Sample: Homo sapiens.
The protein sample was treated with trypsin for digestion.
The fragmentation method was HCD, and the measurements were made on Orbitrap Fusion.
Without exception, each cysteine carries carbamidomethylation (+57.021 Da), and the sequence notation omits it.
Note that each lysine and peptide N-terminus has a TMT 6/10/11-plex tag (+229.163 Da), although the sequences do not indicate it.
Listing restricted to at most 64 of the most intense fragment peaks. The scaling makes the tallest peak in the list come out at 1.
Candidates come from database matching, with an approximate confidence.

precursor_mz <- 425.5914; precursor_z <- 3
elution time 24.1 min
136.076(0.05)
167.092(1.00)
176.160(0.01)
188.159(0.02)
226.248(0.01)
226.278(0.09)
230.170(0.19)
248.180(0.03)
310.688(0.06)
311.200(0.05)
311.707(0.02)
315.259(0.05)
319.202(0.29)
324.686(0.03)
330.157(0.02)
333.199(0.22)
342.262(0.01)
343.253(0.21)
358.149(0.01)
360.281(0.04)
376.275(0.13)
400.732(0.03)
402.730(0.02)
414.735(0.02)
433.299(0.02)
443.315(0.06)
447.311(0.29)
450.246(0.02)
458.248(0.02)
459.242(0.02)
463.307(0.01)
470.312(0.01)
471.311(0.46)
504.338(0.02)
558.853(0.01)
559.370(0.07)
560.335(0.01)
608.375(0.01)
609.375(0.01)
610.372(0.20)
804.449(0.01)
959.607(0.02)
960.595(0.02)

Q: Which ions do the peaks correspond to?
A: y1 +K (376.275); y2 +G (433.299); y3 +A (504.338); y5 +HY (804.449); y5^2 (402.730); b1 +I (343.253); b2 +Q (471.311); b3 +H (608.375); b6^2 +YAG (450.246); y6-NH3^2 (458.248); a1 (315.259); a2 (443.315); immonium Y (136.076); whole tag (230.170)

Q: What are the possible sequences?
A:
1. IQHYAGK, probability 0.99

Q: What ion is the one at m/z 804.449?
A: The signal at m/z 804.449 corresponds to y5, namely the last 5 residues (HYAGK), charge 1+.

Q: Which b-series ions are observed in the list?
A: b1, b2, b3 and b6.

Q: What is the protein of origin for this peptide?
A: Unconventional myosin-Ib (MYO1B, O43795), residues 512 to 518 (shared; other genes: 1).